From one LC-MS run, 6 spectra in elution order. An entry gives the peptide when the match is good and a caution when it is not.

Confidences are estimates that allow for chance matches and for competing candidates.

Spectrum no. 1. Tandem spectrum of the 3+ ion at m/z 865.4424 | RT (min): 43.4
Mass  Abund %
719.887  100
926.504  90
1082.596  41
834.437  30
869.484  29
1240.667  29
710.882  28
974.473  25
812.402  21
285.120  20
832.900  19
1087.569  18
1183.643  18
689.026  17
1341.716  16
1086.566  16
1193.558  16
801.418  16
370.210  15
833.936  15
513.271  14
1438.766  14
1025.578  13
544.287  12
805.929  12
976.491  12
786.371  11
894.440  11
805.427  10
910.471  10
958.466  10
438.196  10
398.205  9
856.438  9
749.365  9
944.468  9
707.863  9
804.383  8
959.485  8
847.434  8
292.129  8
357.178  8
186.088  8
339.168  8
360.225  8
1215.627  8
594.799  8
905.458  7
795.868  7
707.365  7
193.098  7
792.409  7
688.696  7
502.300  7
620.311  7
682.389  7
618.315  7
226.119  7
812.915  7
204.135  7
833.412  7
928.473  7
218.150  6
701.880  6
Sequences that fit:
* [+42.0106]-GPGGVAGAAGKAGYPTGTGVGPQAAAAAAAK, probability 0.90
Error: -7.5 ppm
Explained peaks: 218.150 -> y(2), 226.119 -> a(3), 292.129 -> int. AGY, 357.178 -> int. PTGT, 360.225 -> y(4), 502.300 -> y(6), 513.271 -> int. PTGTGV, 618.315 -> b(15)-H2O^2+, 710.882 -> y(17)-H2O^2+, 719.887 -> y(17)^2+, 792.409 -> y(18)-H2O^2+, 801.418 -> y(18)^2+, 856.438 -> y(20)-H2O^2+, 869.484 -> y(10), 926.504 -> y(11), 976.491 -> b(13)-NH3, 1025.578 -> y(12), 1082.596 -> y(13), 1183.643 -> y(14), 1240.667 -> y(15), 1341.716 -> y(16), 1438.766 -> y(17)

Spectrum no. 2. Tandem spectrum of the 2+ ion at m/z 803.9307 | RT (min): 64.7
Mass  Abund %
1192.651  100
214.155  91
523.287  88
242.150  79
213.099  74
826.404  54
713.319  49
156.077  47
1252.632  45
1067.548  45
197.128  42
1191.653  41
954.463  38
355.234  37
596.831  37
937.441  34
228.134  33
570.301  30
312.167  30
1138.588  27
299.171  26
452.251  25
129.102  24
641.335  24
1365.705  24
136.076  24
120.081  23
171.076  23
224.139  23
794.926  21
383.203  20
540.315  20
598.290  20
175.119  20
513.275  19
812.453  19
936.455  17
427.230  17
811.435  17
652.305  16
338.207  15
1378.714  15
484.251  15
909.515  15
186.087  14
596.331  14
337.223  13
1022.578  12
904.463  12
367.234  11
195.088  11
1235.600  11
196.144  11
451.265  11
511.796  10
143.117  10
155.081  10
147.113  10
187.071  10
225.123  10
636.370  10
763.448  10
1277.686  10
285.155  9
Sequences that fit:
* QLINALQIN[+0.9840]NTAVGH, probability 0.90
* QLINALQINN[+0.9840]TAVGH, probability 0.05
These differ only in where the modification sits.
Error: -0.4 ppm
Explained peaks (best match): 156.077 -> y(1), 186.087 -> int. NA, 195.088 -> y(2)-H2O, 213.099 -> y(2), 214.155 -> a(2), 224.139 -> b(2)-H2O, 225.123 -> b(2)-NH3, 228.134 -> int. IN, 242.150 -> b(2), 299.171 -> int. INA, 312.167 -> y(3), 337.223 -> b(3)-H2O, 338.207 -> b(3)-NH3, 355.234 -> b(3), 383.203 -> y(4), 427.230 -> int. NALQ, 451.265 -> b(4)-H2O, 452.251 -> b(4)-NH3, 484.251 -> y(5), 523.287 -> b(5)-NH3, 540.315 -> b(5), 598.290 -> y(6), 636.370 -> b(6)-NH3, 713.319 -> y(7), 763.448 -> b(7)-H2O, 794.926 -> p-H2O^2+, 826.404 -> y(8), 936.455 -> y(9)-H2O, 937.441 -> y(9)-NH3, 954.463 -> y(9), 1067.548 -> y(10), 1138.588 -> y(11), 1235.600 -> y(12)-NH3, 1252.632 -> y(12), 1277.686 -> b(12)-H2O, 1365.705 -> y(13)

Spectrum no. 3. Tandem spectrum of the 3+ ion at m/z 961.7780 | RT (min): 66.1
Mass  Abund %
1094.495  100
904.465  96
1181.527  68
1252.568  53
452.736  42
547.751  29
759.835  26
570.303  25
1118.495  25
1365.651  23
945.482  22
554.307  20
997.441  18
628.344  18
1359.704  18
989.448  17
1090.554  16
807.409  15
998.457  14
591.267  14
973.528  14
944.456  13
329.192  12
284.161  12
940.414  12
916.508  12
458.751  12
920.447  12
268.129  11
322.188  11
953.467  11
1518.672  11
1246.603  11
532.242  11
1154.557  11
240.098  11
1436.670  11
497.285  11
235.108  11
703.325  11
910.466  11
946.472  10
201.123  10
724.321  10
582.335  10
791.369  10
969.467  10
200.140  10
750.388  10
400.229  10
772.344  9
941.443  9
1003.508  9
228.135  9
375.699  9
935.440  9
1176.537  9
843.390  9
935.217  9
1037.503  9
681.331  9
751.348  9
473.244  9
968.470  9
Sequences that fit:
* SFVMHTSAGAEGSGQALASPGSC[+57.0215]LEEFR, probability 0.90
Error: +5.5 ppm
Explained peaks: 235.108 -> b(2), 322.188 -> y(2), 547.751 -> y(9)^2+, 591.267 -> y(10)^2+, 703.325 -> b(6), 724.321 -> b(15)^2+, 759.835 -> b(16)^2+, 772.344 -> b(7)-H2O, 843.390 -> b(8)-H2O, 940.414 -> y(7), 989.448 -> b(10), 997.441 -> y(8), 1094.495 -> y(9), 1118.495 -> b(11), 1181.527 -> y(10), 1252.568 -> y(11), 1365.651 -> y(12), 1518.672 -> b(16)

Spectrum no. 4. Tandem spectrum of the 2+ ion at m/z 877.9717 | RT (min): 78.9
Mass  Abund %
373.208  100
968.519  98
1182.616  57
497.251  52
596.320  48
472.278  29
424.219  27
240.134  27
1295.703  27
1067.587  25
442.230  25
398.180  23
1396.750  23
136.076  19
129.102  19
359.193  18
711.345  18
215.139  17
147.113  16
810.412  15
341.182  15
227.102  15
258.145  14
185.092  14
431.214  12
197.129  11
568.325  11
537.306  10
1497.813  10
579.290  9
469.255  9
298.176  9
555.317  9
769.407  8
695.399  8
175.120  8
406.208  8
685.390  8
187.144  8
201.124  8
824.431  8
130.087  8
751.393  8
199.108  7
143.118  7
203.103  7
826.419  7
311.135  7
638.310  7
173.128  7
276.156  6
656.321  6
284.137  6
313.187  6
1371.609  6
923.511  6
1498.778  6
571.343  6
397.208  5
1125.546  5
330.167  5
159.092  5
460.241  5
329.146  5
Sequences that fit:
* GSITTIDVPWNVVPEK, probability 0.99
Error: +2.2 ppm
Explained peaks: 129.102 -> y(1)-H2O, 130.087 -> y(1)-NH3, 147.113 -> y(1), 159.092 -> Imm-W, 173.128 -> int. SI-CO, 185.092 -> int. TT-H2O, 187.144 -> int. IT-CO, 197.129 -> int. VP, 199.108 -> int. PE-CO, 201.124 -> int. SI, 203.103 -> int. TT, 215.139 -> int. IT, 227.102 -> int. PE, 240.134 -> b(3)-H2O, 258.145 -> b(3), 276.156 -> y(2), 313.187 -> int. NVV, 330.167 -> int. TID, 341.182 -> b(4)-H2O, 359.193 -> b(4), 373.208 -> y(3), 398.180 -> int. PWN, 431.214 -> int. TTID, 442.230 -> b(5)-H2O, 460.241 -> b(5), 472.278 -> y(4), 497.251 -> int. VPWN, 555.317 -> b(6)-H2O, 571.343 -> y(5), 596.320 -> int. PWNVV, 685.390 -> y(6), 769.407 -> b(8)-H2O, 968.519 -> y(8), 1067.587 -> y(9), 1182.616 -> y(10), 1295.703 -> y(11), 1396.750 -> y(12), 1497.813 -> y(13)

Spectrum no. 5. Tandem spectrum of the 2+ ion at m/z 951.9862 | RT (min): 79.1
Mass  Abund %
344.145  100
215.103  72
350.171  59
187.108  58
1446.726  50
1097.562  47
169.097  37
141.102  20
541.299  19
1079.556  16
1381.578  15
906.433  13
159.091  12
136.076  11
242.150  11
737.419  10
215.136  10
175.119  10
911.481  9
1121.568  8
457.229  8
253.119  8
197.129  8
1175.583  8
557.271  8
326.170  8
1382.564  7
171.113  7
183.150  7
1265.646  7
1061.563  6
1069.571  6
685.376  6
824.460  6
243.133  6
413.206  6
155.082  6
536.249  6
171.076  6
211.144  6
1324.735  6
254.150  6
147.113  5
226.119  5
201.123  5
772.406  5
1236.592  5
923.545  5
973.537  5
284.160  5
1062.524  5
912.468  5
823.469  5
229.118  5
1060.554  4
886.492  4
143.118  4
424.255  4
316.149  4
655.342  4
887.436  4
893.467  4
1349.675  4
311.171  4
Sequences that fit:
* DVEIPLDSKPVSSWPAY, probability 0.99
Error: +8.8 ppm
Explained peaks: 136.076 -> Imm-Y, 141.102 -> int. PA-CO, 159.091 -> Imm-W, 169.097 -> int. PA, 183.150 -> int. IP-CO, 187.108 -> a(2), 197.129 -> int. PV, 201.123 -> int. VE-CO, 211.144 -> int. IP, 215.103 -> b(2), 229.118 -> int. VE, 243.133 -> int. EI, 253.119 -> y(2), 284.160 -> int. PVS, 316.149 -> a(3), 326.170 -> int. PLD, 344.145 -> b(3), 350.171 -> y(3), 413.206 -> int. PLDS, 457.229 -> b(4), 536.249 -> y(4), 541.299 -> int. PLDSK, 557.271 -> int. PVSSW, 906.433 -> y(8), 1121.568 -> y(10), 1236.592 -> y(11), 1349.675 -> y(12), 1446.726 -> y(13)

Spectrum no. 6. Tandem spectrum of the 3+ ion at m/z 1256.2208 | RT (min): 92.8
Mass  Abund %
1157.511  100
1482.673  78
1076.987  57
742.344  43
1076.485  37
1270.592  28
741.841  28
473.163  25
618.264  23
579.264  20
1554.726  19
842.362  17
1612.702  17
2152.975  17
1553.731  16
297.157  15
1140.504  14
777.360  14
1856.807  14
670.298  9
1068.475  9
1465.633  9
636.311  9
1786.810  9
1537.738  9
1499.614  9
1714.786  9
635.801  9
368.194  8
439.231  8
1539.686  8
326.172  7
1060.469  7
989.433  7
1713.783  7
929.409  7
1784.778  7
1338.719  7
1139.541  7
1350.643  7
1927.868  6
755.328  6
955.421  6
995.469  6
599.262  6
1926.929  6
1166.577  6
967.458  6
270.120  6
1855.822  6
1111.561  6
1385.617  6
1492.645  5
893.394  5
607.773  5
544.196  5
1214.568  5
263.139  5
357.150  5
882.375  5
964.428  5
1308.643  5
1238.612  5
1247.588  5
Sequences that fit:
* DQDAGAC[+57.0215]EVNPLAC[+57.0215]LPQAAAC[+57.0215]APDLPAFSHGGFSHN with an M+1 precursor, probability 0.70
* DQDAGAC[+57.0215]EVN[+0.9840]PLAC[+57.0215]LPQAAAC[+57.0215]APDLPAFSHGGFSHN, probability 0.10
* DQDAGAC[+57.0215]EVNPLAC[+57.0215]LPQ[+0.9840]AAAC[+57.0215]APDLPAFSHGGFSHN, probability 0.05
* anything else, probability 0.15
Explained peaks (best match): 270.120 -> y(2), 297.157 -> int. PQA, 326.172 -> int. PDL, 357.150 -> y(3), 368.194 -> int. PQAA, 439.231 -> int. PQAAA, 579.264 -> y(11)^2+, 599.262 -> int. PQAAAC[+57.0215], 618.264 -> y(6), 635.801 -> y(12)^2+, 741.841 -> y(14)^2+, 742.344 -> y(14)^2+ isotope, 755.328 -> y(7), 777.360 -> y(15)^2+, 842.362 -> y(8), 955.421 -> y(19)-NH3^2+, 989.433 -> y(9), 1060.469 -> y(10), 1076.485 -> y(21)^2+, 1076.987 -> y(21)^2+ isotope, 1140.504 -> y(11)-NH3, 1157.511 -> y(11), 1270.592 -> y(12), 1385.617 -> y(13), 1465.633 -> y(14)-NH3, 1482.673 -> y(14), 1553.731 -> y(15), 1554.726 -> y(15) isotope, 1784.778 -> y(17), 1855.822 -> y(18)

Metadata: Sample organism: Homo sapiens. Conditions of this sample: material: lung tissue; clinical group: adjacent non-malignant lung tissue; method: nanoLC-MS/MS, Q Exactive Plus, data-dependent, label-free. Fragmentation | HCD.